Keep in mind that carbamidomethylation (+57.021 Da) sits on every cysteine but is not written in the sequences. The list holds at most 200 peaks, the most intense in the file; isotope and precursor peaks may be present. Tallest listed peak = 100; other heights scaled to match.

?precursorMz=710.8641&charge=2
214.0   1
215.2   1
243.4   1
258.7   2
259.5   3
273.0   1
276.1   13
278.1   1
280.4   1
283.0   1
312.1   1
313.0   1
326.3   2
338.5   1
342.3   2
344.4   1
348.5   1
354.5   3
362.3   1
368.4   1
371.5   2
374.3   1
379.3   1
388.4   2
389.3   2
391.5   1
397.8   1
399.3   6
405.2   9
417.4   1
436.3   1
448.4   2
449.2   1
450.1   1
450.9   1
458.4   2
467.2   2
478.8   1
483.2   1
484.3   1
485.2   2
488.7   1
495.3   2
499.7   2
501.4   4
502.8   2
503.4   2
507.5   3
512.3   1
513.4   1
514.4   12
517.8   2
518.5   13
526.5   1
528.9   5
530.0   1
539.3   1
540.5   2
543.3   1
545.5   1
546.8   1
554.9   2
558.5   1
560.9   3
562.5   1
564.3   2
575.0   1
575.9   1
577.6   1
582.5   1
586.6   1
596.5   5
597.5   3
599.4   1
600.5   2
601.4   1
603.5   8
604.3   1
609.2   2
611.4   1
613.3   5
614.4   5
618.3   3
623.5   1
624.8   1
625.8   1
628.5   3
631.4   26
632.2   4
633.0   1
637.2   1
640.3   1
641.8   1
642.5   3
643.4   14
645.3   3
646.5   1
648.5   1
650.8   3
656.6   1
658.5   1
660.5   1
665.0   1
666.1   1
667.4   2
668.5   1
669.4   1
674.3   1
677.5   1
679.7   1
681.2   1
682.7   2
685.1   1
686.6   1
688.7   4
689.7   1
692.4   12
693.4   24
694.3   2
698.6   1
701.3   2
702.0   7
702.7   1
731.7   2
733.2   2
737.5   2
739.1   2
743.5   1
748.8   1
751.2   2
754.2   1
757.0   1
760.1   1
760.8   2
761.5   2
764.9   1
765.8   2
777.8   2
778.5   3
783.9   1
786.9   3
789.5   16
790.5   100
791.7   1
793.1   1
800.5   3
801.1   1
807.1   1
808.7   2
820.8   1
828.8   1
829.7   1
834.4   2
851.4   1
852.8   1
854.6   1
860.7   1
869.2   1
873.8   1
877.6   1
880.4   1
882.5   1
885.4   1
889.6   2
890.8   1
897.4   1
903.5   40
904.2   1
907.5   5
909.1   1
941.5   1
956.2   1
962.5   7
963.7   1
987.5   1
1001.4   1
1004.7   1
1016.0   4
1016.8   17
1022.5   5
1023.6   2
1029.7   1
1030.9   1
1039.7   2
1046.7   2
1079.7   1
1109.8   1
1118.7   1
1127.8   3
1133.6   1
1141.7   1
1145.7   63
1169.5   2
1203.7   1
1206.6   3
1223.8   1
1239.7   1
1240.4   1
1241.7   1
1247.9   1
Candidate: FQELIFEDFAR[Label:13C(6)] 99%
Modifications: a heavy SILAC label on R11
Elemental formula: C61[13C]6H95N15O19
Backbone bonds with an ion: 8 of 10
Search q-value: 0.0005
Protein's organism: Mus musculus
Precursor neutral mass: 1419.714 Da
Order not shown by the fragments: F1-Q2, A10-R11
Fragment annotation:
b2	276.1
y3	399.3
b3	405.2
b4-NH3	501.4
y4	514.4
b4	518.5
a5	603.5
b5-H2O	613.3
b5-NH3	614.4
b5	631.4
b5 isotope	632.2
y5	643.4
prec-H2O^2+	702.0
b6-NH3	761.5
b6	778.5
y6	790.5
y6 isotope	791.7
y7	903.5
b7	907.5
y8	1016.8
b8	1022.5
b8 isotope	1023.6
y9-H2O	1127.8
y9	1145.7
b9	1169.5

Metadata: The sample was obtained from Mus musculus. The sample: strain: TtT/GF; material: cultured cells; silac mix: vehicle (light) and TGFβ (heavy); fraction: fraction 2. Digestion: trypsin. The experiment used LTQ Orbitrap as its mass spectrometer. Fragments were measured at unit resolution, so match them within 0.5 m/z.